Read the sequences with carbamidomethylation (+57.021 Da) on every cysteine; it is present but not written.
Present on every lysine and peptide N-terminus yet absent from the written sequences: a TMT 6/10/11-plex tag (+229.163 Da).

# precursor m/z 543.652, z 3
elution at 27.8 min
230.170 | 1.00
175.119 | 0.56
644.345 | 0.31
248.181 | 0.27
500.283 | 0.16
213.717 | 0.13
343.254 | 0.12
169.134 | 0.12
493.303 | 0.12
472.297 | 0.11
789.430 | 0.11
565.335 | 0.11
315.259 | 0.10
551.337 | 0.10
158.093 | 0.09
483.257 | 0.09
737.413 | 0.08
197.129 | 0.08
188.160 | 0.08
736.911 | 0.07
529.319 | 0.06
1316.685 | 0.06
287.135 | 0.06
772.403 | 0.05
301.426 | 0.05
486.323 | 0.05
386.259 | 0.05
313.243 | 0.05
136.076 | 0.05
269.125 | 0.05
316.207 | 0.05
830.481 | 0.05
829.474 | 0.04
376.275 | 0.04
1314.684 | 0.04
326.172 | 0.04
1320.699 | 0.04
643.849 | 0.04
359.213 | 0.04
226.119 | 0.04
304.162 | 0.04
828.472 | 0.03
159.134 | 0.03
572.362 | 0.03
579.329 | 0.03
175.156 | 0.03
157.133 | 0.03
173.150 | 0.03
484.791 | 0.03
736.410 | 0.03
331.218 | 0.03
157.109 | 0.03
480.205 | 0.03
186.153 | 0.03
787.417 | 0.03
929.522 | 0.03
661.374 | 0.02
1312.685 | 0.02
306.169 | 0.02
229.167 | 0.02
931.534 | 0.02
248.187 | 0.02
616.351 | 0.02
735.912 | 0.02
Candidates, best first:
1. LEGDQKPVER | 0.99
Modified residues: only the fixed ones | Explained intensity: 58% | Backbone bonds with an ion: 8 of 9 | Protein: Probable rRNA-processing protein EBP2 (Ebna1bp2, Q9D903) | Location: 213-222 | Order taken from the database: P7-V8
Ion assignments: 157.11 = y1-18; 158.09 = y1-17; 175.12 = y1; 230.17 = cleaved tag; 287.14 = y2-17; 304.16 = y2; 315.26 = a1; 326.17 = internal PVE; 343.25 = b1; 472.30 = b2; 483.26 = y4-17; 484.79 = y6-17(2+); 493.30 = y6(2+); 500.28 = y4; 529.32 = b3; 565.34 = b6(2+); 579.33 = y8(2+); 616.35 = a4; 643.85 = y9(2+); 644.35 = b4; 772.40 = b5

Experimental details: Material from Mus musculus was analysed. Conditions of this sample: run type: fraction series; material: hippocampus; time: 12 months of age; extract: RIPA-insoluble fraction (8 M urea, 2% SDS); tmt mix: wild type and N40K transgenic; fraction: 34. Enzymatic digestion was performed using trypsin. For these measurements the instrument was Q Exactive HF and fragmentation was done by HCD.